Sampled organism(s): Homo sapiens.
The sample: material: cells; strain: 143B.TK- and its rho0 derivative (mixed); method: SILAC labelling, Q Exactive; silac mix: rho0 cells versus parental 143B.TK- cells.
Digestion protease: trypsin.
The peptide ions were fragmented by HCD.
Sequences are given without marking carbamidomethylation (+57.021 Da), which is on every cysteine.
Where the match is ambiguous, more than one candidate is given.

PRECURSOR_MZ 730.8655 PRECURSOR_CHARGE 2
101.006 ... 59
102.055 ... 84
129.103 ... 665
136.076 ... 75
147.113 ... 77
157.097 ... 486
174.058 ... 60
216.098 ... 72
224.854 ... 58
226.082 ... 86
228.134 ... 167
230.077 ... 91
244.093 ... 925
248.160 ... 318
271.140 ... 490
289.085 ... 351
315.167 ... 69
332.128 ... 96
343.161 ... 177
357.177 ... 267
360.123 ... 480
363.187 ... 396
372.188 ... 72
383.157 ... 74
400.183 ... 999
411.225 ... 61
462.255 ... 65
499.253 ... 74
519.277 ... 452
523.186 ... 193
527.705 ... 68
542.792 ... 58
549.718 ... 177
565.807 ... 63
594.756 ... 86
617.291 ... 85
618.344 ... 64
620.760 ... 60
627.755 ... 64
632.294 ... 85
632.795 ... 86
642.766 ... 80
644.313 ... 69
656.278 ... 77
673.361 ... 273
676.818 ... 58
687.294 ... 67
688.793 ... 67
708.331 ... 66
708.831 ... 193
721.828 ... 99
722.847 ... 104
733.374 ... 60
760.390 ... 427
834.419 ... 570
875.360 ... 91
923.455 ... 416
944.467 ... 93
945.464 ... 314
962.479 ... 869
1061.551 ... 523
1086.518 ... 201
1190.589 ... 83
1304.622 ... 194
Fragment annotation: Imm-E (102.055), a1 (129.103), y1 (147.113), b1 (157.097), int(NE-CO) (216.098), int(NE-H2O) (226.082), int(VQ) (228.134), int(NE) (244.093), y2 (248.160), b2 (271.140), int(NEV) (343.161), int(EVQ) (357.177), y3 (363.187), a3 (372.188), b3-NH3 (383.157), b3 (400.183), y4 (462.255), b4 (499.253), y5 (519.277), y6 (618.344), y12-NH3++ (644.313), y7 (733.374), y8 (834.419), y9-H2O (944.467), y9 (962.479), y10 (1061.551), y11 (1190.589), y12 (1304.622)
Candidates:
1. (+43.01)-INEVQTDVGVDTK: 0.99
Molecular formula: C60H101N17O25 | Monoisotopic mass: 1459.7155 Da | Bonds covered: 12 of 12 | Taxon: Homo sapiens | Observed mass: 1459.716 Da | Residues the ladder does not order: none